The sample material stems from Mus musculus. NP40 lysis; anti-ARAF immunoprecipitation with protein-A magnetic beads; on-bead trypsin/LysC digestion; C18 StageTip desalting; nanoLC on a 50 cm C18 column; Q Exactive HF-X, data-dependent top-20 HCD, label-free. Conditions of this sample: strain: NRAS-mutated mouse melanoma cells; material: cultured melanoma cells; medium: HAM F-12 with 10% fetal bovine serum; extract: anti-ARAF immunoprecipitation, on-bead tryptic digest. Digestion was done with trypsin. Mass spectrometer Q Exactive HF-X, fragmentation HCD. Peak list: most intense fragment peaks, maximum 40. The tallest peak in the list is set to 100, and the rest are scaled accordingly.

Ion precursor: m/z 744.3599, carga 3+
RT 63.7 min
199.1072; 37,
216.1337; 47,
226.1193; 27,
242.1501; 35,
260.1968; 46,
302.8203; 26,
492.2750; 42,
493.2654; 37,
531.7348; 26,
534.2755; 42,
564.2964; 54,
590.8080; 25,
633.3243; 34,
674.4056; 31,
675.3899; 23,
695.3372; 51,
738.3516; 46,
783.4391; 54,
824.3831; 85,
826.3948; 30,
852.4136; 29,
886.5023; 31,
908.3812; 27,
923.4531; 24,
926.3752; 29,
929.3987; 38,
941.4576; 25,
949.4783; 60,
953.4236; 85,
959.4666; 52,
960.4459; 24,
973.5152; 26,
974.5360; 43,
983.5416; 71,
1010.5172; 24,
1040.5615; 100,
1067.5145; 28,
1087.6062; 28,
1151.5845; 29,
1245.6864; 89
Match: GSTSPDLLMHQGPPDTAEIIK, carrying an aluminium ion in place of three protons (+23.958 Da) at an undetermined site - 0.40
Neutral mass: 2230.058 Da
Labelled peaks:
199.1072; 37 n/a,
216.1337; 47 n/a,
226.1193; 27 n/a,
242.1501; 35 n/a,
260.1968; 46 y2,
302.8203; 26 n/a,
492.2750; 42 y9²⁺,
493.2654; 37 n/a,
531.7348; 26 n/a,
534.2755; 42 n/a,
564.2964; 54 n/a,
590.8080; 25 n/a,
633.3243; 34 n/a,
674.4056; 31 y6,
675.3899; 23 n/a,
695.3372; 51 n/a,
738.3516; 46 p-H2O³⁺,
783.4391; 54 n/a,
824.3831; 85 n/a,
826.3948; 30 n/a,
852.4136; 29 n/a,
886.5023; 31 n/a,
908.3812; 27 b9-H2O,
923.4531; 24 n/a,
926.3752; 29 b9,
929.3987; 38 n/a,
941.4576; 25 y17-NH3²⁺,
949.4783; 60 n/a,
953.4236; 85 n/a,
959.4666; 52 n/a,
960.4459; 24 n/a,
973.5152; 26 n/a,
974.5360; 43 n/a,
983.5416; 71 y9,
1010.5172; 24 n/a,
1040.5615; 100 y10,
1067.5145; 28 n/a,
1087.6062; 28 n/a,
1151.5845; 29 y11-NH3,
1245.6864; 89 n/a